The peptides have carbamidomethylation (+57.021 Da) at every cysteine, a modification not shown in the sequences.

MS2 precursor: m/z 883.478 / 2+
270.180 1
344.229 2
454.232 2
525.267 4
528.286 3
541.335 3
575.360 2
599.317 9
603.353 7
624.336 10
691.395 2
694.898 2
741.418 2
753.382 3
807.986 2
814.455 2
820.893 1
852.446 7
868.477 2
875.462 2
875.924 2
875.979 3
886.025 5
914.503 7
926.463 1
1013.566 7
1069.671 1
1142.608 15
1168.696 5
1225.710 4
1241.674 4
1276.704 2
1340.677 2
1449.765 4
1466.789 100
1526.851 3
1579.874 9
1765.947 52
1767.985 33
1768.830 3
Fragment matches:
m/z 528.286: y4
m/z 599.317: y5
m/z 914.503: y7
m/z 1013.566: y8
m/z 1142.608: y9
m/z 1241.674: y10
m/z 1466.789: y12
m/z 1579.874: y13
m/z 525.267: b5
m/z 624.336: b6
m/z 753.382: b7
m/z 852.446: b8
m/z 1449.765: y12-NH3
m/z 1765.947: precursor
m/z 454.232: PQVE internal
Call: GELPQVEVTK[hydroxyisobutyryl]AYFAK [fairly high]
Mods: hydroxyisobutyrylation on K10; Matched intensity: 72%; Cleavages seen: 8 of 14; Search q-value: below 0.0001; Source protein: Rho guanine nucleotide exchange factor 16 (Arhgef16, Q3U5C8); Species: Mus musculus; Precursor neutral mass: 1764.941 Da; Order not fixed by the main ion series: G1-E2, P4-Q5, T9-K10, Y12-K15

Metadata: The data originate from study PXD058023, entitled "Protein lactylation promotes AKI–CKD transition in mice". Source species: Mus musculus. Experimental condition: material: kidney. The proteins had been digested by trypsin. Data were collected on timsTOF Pro. Peaks come from MaxQuant's processed lists, in which most multiply charged fragments are given as 1+.